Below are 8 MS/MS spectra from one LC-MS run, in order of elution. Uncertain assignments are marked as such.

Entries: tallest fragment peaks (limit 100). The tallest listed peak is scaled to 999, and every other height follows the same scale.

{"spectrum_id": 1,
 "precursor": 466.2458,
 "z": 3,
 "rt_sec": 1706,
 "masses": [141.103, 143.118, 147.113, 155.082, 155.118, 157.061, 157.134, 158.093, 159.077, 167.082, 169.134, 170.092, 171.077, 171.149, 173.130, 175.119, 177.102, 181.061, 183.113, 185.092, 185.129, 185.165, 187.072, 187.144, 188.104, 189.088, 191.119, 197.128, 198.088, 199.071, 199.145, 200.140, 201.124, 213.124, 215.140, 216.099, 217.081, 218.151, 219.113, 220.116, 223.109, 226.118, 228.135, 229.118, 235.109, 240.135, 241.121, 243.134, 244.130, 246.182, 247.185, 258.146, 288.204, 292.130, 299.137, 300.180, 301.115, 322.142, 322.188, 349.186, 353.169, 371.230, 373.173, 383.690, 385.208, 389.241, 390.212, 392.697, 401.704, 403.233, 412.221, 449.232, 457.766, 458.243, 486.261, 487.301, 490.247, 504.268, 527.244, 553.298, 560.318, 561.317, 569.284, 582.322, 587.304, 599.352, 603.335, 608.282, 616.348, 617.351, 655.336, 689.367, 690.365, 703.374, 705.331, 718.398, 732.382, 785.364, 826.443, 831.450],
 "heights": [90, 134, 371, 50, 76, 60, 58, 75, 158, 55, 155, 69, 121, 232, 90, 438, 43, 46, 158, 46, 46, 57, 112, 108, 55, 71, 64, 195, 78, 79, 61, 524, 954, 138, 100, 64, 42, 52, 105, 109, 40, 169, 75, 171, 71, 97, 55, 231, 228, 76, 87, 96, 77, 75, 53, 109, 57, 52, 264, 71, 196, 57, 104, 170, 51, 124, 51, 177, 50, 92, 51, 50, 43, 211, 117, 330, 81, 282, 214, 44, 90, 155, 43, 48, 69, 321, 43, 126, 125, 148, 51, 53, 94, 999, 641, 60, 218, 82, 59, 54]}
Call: LSFTSQELSDLR as its M+1 isotope (0.90)
Modifications: none | Molecular formula: C60H98N16O22 | Residues whose order the peaks leave open: L1-S2, F3-T4, S5-Q6, L8-S9
Assigned peaks: 175.119 is y1 | 288.204 is y2 | 403.233 is y3 | 603.335 is y5 | 732.382 is y6 | 201.124 is b2 | 449.232 is b4 | 158.093 is y1-NH3 | 183.113 is b2-H2O | 173.130 is a2

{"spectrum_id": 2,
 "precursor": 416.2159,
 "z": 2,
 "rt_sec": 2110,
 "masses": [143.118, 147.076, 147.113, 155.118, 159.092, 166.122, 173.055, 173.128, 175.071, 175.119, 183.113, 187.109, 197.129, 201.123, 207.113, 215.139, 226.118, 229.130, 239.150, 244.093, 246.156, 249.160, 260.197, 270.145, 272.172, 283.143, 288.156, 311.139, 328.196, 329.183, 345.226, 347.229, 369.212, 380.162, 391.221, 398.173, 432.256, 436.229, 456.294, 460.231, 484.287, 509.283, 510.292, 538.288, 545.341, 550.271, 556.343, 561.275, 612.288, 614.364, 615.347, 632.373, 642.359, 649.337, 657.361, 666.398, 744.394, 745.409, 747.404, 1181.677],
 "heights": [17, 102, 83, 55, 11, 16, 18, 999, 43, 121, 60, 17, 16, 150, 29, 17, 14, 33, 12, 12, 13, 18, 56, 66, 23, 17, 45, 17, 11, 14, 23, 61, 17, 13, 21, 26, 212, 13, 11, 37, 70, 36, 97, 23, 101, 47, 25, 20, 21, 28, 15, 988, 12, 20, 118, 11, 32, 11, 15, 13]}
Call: SSFYSLK (0.90)
Modifications: none | Molecular formula: C39H58N8O12 | Residues whose order the peaks leave open: none
Assigned peaks: 147.113 is y1 | 260.197 is y2 | 347.229 is y3 | 510.292 is y4 | 657.361 is y5 | 329.183 is y5++ | 744.394 is y6 | 175.071 is b2 | 147.076 is a2

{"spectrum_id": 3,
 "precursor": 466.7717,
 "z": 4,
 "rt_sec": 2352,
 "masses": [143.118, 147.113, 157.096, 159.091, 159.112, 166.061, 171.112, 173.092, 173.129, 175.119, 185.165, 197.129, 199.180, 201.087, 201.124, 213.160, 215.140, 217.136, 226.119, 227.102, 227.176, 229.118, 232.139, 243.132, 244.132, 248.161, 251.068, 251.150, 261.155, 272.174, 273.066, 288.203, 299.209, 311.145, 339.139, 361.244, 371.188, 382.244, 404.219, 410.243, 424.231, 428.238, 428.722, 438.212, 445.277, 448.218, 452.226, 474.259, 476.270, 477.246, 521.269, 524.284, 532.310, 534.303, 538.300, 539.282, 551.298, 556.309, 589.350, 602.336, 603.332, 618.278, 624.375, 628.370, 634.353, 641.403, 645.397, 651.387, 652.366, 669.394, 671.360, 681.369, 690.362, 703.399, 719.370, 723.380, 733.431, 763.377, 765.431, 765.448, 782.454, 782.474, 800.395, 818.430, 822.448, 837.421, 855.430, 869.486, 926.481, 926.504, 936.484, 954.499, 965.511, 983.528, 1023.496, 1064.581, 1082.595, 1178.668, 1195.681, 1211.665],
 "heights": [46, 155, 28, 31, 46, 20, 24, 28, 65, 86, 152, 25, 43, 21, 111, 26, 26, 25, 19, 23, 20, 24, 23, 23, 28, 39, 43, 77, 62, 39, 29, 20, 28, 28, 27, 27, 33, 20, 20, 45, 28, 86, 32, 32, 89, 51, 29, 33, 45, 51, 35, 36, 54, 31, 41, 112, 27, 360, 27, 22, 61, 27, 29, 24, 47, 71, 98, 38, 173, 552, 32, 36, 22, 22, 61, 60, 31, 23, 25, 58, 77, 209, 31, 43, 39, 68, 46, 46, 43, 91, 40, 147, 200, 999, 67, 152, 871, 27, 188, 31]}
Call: KGLEQLLVGGSHLK[Methyl]ENK (0.55); alternatively KGLEQLLVGGSHLKE[Methyl]NK (0.35)
The doubt is over which residue is modified.
Assigned peaks for the leading candidate: 147.113 is y1 | 261.155 is y2 | 532.310 is y4 | 645.397 is y5 | 782.454 is y6 | 869.486 is y7 | 926.504 is y8 | 983.528 is y9 | 1082.595 is y10 | 1195.681 is y11 | 299.209 is b3 | 556.309 is b5 | 669.394 is b6 | 782.474 is b7 | 244.132 is y2-NH3 | 628.370 is y5-NH3 | 765.431 is y6-NH3 | 965.511 is y9-H2O | 1064.581 is y10-H2O | 410.243 is b4-H2O | 538.300 is b5-H2O | 539.282 is b5-NH3 | 651.387 is b6-H2O | 652.366 is b6-NH3 | 765.448 is b7-NH3 | 641.403 is a6 | 143.118 is int GL-CO | 157.096 is int VG | 171.112 is int GL | 185.165 is int LV-CO | 199.180 is int LL-CO | 213.160 is int LV | 227.176 is int LL | 251.150 is int HL | 339.139 is int GGSH

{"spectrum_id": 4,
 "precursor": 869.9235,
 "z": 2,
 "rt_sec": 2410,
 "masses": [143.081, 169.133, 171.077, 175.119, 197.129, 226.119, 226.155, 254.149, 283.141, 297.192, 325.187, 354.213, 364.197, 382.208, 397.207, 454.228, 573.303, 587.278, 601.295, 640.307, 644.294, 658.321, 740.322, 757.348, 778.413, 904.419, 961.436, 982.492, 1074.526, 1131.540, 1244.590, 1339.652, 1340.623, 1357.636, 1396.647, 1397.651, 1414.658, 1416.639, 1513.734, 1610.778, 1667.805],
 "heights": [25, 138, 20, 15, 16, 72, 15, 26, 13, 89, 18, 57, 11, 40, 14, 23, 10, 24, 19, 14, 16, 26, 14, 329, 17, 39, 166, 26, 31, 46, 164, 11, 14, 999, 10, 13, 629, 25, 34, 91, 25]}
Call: AGPVGP[Oxidation]P[Oxidation]GLGFP[Oxidation]GP[Oxidation]P[Oxidation]GER (0.75); alternatively anything else (0.25)
Assigned peaks: 175.119 is y1 | 587.278 is y5 | 644.294 is y6 | 757.348 is y7 | 904.419 is y8 | 961.436 is y9 | 1074.526 is y10 | 1131.540 is y11 | 1244.590 is y12 | 1357.636 is y13 | 1414.658 is y14 | 1513.734 is y15 | 1610.778 is y16 | 1667.805 is y17 | 226.119 is b3 | 325.187 is b4 | 382.208 is b5 | 778.413 is b9 | 982.492 is b11 | 740.322 is y7-NH3 | 1340.623 is y13-NH3 | 1396.647 is y14-H2O | 364.197 is b5-H2O | 297.192 is a4 | 354.213 is a5 | 143.081 is int GP[Oxidation]-CO | 169.133 is int PV-CO | 171.077 is int GP[Oxidation] | 197.129 is int PV | 254.149 is int GPV | 397.207 is int P[Oxidation]P[Oxidation]GL | 454.228 is int P[Oxidation]P[Oxidation]GLG | 601.295 is int P[Oxidation]P[Oxidation]GLGF | 1397.651 is y14-H2O isotope

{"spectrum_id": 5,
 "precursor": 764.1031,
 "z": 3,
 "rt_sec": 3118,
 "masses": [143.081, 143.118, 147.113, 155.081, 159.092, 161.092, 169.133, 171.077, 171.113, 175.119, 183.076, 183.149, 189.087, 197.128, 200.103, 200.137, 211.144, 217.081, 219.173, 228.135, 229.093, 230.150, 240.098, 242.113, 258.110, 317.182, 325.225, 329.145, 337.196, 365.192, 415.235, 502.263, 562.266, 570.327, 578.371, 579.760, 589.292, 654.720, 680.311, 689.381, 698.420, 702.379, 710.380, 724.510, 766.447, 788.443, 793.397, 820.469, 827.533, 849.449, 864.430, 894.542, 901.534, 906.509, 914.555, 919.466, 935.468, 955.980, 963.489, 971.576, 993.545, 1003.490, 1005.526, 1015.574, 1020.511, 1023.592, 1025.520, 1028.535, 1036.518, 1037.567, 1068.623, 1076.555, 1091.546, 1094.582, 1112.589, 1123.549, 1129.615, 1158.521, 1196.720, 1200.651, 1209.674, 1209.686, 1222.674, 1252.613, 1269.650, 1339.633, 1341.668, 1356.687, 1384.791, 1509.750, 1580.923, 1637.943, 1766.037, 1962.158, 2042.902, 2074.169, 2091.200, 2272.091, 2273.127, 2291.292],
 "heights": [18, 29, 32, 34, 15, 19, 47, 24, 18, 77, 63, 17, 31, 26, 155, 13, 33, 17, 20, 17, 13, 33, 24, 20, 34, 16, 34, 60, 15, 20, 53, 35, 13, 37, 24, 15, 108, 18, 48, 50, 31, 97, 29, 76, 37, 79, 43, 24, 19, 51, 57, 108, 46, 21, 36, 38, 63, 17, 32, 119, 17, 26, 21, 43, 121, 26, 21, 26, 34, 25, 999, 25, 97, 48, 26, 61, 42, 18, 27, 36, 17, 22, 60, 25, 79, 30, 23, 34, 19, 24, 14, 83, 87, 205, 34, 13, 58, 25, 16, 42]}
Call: AQEPVKGPVSTKPGSCPIILIR (0.99)
Modifications: none | Molecular formula: C102H176N28O29S | Residues whose order the peaks leave open: A1-Q2, P4-V5, P8-V9, S15-C16, P17-I21
Assigned peaks: 175.119 is y1 | 724.510 is y6 | 914.555 is y8 | 971.576 is y9 | 1068.623 is y10 | 1196.720 is y11 | 1384.791 is y13 | 1580.923 is y15 | 1637.943 is y16 | 1766.037 is y17 | 1962.158 is y19 | 654.720 is y19+++ | 2091.200 is y20 | 200.103 is b2 | 329.145 is b3 | 710.380 is b7 | 906.509 is b9 | 993.545 is b10 | 1094.582 is b11 | 1222.674 is b12 | 2074.169 is y20-NH3 | 183.076 is b2-NH3 | 155.081 is int GP | 161.092 is int ST-CO | 169.133 is int PV-CO | 171.077 is int ST-H2O | 183.149 is int PI-CO | 189.087 is int ST | 197.128 is int PV | 211.144 is int PI | 230.150 is int TK | 240.098 is int QE-H2O | 242.113 is int PGS | 258.110 is int QE | 317.182 is int STK | 325.225 is int PVK

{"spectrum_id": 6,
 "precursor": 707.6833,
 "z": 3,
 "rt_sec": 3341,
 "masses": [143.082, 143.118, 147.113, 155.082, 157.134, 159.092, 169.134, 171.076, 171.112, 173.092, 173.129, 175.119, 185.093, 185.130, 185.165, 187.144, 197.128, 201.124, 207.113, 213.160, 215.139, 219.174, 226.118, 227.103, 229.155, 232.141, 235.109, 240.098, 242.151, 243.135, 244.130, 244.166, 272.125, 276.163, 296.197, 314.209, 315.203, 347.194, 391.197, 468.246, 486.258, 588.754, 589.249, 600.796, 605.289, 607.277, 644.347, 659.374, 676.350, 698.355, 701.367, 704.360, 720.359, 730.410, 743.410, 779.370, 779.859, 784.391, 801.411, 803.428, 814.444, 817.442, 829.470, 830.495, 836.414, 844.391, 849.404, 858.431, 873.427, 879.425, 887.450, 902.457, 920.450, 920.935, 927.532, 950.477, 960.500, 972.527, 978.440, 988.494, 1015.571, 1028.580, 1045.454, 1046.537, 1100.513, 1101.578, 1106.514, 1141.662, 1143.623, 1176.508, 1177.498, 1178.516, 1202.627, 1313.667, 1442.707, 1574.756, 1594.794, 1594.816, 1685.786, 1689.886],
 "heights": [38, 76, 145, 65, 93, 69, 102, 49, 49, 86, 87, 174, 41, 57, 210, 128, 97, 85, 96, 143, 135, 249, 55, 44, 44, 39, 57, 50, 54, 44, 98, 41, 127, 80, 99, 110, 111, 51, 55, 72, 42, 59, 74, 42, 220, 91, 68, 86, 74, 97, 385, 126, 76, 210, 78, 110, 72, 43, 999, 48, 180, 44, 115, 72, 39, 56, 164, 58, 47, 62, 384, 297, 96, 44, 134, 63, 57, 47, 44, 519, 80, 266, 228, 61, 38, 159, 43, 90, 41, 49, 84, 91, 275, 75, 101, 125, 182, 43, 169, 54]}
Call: AYK[Formyl]SELEEQLTPVAEETR (0.85); alternatively anything else (0.15)
Modifications: formylation on K3 | Molecular formula: C91H145N23O35 | Residues whose order the peaks leave open: A1-Y2, S4-E5, A14-E16
Assigned peaks: 175.119 is y1 | 276.163 is y2 | 605.289 is y5 | 704.360 is y6 | 801.411 is y7 | 902.457 is y8 | 1143.623 is y10 | 235.109 is b2 | 391.197 is b3 | 607.277 is b5 | 720.359 is b6 | 849.404 is b7 | 978.440 is b8 | 1106.514 is b9 | 784.391 is y7-NH3 | 207.113 is a2 | 486.258 is int K[Formyl]SEL

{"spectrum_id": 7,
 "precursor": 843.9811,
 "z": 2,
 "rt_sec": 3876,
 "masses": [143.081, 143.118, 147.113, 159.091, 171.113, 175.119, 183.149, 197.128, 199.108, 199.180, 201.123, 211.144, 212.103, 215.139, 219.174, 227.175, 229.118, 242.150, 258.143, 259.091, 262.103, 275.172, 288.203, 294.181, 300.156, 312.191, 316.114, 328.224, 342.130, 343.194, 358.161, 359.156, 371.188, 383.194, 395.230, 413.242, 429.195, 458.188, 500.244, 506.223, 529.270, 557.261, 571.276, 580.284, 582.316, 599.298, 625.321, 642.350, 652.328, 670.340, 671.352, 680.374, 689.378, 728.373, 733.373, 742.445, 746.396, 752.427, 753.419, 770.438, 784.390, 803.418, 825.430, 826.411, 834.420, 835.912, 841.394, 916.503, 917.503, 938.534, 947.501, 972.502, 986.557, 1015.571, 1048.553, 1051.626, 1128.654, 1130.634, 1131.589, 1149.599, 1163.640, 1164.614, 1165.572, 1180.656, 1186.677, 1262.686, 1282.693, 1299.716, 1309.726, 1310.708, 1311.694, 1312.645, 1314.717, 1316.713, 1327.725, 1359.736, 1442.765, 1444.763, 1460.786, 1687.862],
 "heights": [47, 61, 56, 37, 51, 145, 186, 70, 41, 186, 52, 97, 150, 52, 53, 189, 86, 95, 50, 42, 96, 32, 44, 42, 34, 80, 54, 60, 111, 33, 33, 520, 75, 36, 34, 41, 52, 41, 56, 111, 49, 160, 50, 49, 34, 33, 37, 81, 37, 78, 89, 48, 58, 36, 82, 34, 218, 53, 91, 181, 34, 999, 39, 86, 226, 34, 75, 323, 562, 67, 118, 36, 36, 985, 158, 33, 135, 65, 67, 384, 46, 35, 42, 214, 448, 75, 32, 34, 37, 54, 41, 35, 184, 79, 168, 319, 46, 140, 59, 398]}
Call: LLTPITTLTSEQ[Deamidated]IQK (0.90)
Modifications: deamidation on Q12 | Molecular formula: C75H131N17O26 | Residues whose order the peaks leave open: S10-Q12
Assigned peaks: 147.113 is y1 | 275.172 is y2 | 733.373 is y6 | 834.420 is y7 | 947.501 is y8 | 1048.553 is y9 | 1149.599 is y10 | 1262.686 is y11 | 1359.736 is y12 | 680.374 is y12++ | 1460.786 is y13 | 227.175 is b2 | 328.224 is b3 | 1299.716 is b12 | 258.143 is y2-NH3 | 1131.589 is y10-H2O | 1442.765 is y13-H2O | 199.180 is a2

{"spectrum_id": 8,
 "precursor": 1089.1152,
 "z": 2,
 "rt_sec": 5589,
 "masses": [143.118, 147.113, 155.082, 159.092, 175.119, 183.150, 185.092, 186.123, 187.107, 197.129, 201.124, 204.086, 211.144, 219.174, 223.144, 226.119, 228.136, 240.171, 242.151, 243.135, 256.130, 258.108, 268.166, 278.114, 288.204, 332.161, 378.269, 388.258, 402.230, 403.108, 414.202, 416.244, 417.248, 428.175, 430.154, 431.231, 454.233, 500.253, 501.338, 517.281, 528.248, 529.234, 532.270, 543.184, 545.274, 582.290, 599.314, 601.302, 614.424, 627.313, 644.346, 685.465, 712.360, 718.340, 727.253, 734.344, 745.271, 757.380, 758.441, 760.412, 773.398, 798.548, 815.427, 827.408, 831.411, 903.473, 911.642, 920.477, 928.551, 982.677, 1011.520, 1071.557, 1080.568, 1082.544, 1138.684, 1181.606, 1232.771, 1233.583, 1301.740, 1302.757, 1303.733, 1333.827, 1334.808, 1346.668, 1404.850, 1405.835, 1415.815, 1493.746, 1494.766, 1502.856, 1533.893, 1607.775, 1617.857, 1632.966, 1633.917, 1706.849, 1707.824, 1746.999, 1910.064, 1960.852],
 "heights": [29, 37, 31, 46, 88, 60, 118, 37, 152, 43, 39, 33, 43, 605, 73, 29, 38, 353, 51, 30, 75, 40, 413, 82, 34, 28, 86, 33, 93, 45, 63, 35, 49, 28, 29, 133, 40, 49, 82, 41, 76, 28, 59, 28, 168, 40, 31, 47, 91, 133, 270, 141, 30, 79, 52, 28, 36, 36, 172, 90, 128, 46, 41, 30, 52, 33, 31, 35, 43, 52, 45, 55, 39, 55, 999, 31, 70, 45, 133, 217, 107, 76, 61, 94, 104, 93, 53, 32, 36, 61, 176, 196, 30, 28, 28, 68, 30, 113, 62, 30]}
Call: [Delta:H(2)C(2)]-QLYNVEATSYALLALLQLK (0.90)
Modifications: an acetaldehyde adduct on the N-terminus | Residues whose order the peaks leave open: S9-Y10, Q17-L18
Assigned peaks: 147.113 is y1 | 388.258 is y3 | 501.338 is y4 | 614.424 is y5 | 685.465 is y6 | 798.548 is y7 | 911.642 is y8 | 982.677 is y9 | 1232.771 is y11 | 1333.827 is y12 | 1404.850 is y13 | 1533.893 is y14 | 1632.966 is y15 | 1746.999 is y16 | 1910.064 is y17 | 155.082 is b1 | 268.166 is b2 | 431.231 is b3 | 545.274 is b4 | 644.346 is b5 | 773.398 is b6 | 758.441 is y14-H2O++ | 414.202 is b3-NH3 | 528.248 is b4-NH3 | 627.313 is b5-NH3 | 827.408 is b7-NH3 | 240.171 is a2 | 517.281 is a4

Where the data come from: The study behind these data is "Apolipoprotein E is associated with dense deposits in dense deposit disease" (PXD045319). This one is from Homo sapiens. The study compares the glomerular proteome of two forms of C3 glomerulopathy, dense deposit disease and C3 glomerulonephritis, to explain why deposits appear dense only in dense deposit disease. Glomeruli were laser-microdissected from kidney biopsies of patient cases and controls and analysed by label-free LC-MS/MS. Sample details: material: laser-microdissected glomeruli (FFPE kidney biopsy); clinical group: dense deposit disease. Protease for the digest: trypsin.